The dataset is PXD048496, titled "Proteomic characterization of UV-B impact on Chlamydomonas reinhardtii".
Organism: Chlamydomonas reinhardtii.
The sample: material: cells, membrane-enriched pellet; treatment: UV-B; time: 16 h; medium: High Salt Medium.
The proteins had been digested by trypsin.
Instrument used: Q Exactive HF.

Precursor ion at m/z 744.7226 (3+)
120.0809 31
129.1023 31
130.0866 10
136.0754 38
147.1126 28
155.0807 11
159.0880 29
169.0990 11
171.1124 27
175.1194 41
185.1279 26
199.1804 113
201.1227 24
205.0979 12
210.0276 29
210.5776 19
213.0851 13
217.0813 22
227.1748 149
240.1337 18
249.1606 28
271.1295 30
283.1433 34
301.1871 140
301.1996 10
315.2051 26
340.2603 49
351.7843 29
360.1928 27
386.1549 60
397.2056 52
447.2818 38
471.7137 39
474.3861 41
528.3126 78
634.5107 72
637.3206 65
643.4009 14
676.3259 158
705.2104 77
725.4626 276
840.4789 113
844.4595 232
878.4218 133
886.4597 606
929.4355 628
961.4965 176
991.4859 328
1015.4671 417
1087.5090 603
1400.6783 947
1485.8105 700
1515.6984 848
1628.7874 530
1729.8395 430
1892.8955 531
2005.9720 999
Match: LLLYTLN[+0.9840]GGRDEVSGDQVGPK
Probability correct: 98%
PTMs: deamidation on N7
Elemental formula: C97H158N26O34
Monoisotopic mass: 2231.1434 Da
Precursor mass error: +1.2 ppm
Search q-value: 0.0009
Order taken from the database: G8-E12, V13-D16, Q17-V18, G19-P20
What each peak is:
120.0809 31 ?
129.1023 31 y1-H2O
130.0866 10 y1-NH3
136.0754 38 imm Y
147.1126 28 y1
155.0807 11 internal GP
159.0880 29 ?
169.0990 11 ?
171.1124 27 ?
175.1194 41 ?
185.1279 26 ?
199.1804 113 a2
201.1227 24 ?
205.0979 12 ?
210.0276 29 ?
210.5776 19 ?
213.0851 13 ?
217.0813 22 ?
227.1748 149 b2
240.1337 18 ?
249.1606 28 ?
271.1295 30 ?
283.1433 34 ?
301.1871 140 y3
301.1996 10 ?
315.2051 26 ?
340.2603 49 b3
351.7843 29 ?
360.1928 27 ?
386.1549 60 ?
397.2056 52 ?
447.2818 38 ?
471.7137 39 ?
474.3861 41 ?
528.3126 78 y5
634.5107 72 ?
637.3206 65 ?
643.4009 14 ?
676.3259 158 ?
705.2104 77 ?
725.4626 276 ?
840.4789 113 ?
844.4595 232 ?
878.4218 133 ?
886.4597 606 y9
929.4355 628 ?
961.4965 176 ?
991.4859 328 ?
1015.4671 417 ?
1087.5090 603 ?
1400.6783 947 y14
1485.8105 700 ?
1515.6984 848 y15
1628.7874 530 y16
1729.8395 430 y17
1892.8955 531 y18
2005.9720 999 y19